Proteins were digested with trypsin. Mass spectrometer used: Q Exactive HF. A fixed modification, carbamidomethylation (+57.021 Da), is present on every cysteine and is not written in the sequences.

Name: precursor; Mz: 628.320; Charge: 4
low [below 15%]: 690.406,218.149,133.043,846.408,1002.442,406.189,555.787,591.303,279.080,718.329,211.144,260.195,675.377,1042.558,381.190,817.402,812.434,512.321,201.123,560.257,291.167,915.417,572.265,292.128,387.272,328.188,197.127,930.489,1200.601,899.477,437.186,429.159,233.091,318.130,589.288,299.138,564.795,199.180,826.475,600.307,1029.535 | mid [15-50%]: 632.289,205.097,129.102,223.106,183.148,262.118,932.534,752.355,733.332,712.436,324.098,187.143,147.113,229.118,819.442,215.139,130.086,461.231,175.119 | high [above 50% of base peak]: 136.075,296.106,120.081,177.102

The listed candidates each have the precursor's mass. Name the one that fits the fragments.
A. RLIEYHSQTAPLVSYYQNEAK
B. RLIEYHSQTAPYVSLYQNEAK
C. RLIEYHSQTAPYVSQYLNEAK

The answer is A, RLIEYHSQTAPLVSYYQNEAK. For the b and y ions, the match counts are 13 for A, 11 for B and 9 for C.

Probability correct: 0.99
Identified fragments: 129.102 = y1-H2O | 130.086 = y1-NH3 | 136.075 = imm. Y | 147.113 = y1 | 201.123 = y2-NH3 | 218.149 = y2 | 461.231 = y4 | 512.321 = b4 | 555.787 = b9-H2O^2 | 564.795 = b9^2 | 572.265 = y5-NH3 | 589.288 = y5 | 591.303 = b10-H2O^2 | 600.307 = b10^2 | 675.377 = b5 | 752.355 = y6 | 812.434 = b6 | 899.477 = b7 | 915.417 = y7 | 1002.442 = y8
Probable co-eluting peptide: GFGFITPEDGSK/2 at m/z 627.80, with 205.097 = b2 | 262.118 = b3 | 291.167 = y3 | 406.189 = y4 | 632.289 = y6 | 733.332 = y7